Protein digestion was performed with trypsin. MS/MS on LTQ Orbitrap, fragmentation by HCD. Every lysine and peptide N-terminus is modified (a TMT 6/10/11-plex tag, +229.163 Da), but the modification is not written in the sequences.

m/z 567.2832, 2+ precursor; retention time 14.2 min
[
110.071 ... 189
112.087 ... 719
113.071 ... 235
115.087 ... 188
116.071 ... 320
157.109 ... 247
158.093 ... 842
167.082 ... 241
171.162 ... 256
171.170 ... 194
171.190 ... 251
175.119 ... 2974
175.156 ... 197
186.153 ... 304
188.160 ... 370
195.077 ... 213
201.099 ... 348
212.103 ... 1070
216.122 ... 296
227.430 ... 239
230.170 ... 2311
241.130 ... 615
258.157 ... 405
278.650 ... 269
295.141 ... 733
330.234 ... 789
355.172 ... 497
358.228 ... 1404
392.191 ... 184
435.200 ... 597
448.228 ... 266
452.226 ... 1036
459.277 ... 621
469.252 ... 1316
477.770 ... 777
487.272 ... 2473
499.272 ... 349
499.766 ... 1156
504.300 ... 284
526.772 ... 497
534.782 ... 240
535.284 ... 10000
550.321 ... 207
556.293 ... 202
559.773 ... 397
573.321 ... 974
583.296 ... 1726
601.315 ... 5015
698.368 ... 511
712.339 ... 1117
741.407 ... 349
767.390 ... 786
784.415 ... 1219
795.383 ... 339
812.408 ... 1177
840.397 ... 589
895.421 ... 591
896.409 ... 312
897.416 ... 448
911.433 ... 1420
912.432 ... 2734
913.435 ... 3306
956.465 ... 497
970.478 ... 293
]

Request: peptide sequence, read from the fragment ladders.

Neutral precursor mass: 1132.552 Da, from m/z 567.2832 at charge 2+.

b series | from N-terminus | start H+ (1.007):
b1 358.228: +357.221 = Q with the terminal +229.16
b2 487.272: +129.044 = E
b3 601.315: +114.043 = N
b4 698.368: +97.053 = P
b5 812.408: +114.040 = N
Last b ion to whole peptide (MH+, less water): 303.14 = a gap consistent with M(+15.99) + R

Sequence with mass gaps: QENPN[303.14].

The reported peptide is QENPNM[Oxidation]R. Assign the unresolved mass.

Gap 303.14 -> M[Oxidation]R (303.137)
Whole peptide: calculated 1132.550 Da, measured 1132.552.

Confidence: confident
Fragment annotation: {"Imm-R-NH3": 112.087, "y1-H2O": 157.109, "y1-NH3": 158.093, "y1": 175.119, "whole tag": 230.170, "y2-CH4SO": 258.157, "a1": 330.234, "b1": 358.228, "a2": 459.277, "y4-CH4SO": 469.252, "b2": 487.272, "p-CH4SO^2": 535.284, "a3": 573.321, "y5-CH4SO": 583.296, "b3": 601.315, "b4": 698.368, "y6-CH4SO": 712.339, "a5": 784.415, "b5-NH3": 795.383, "b5": 812.408}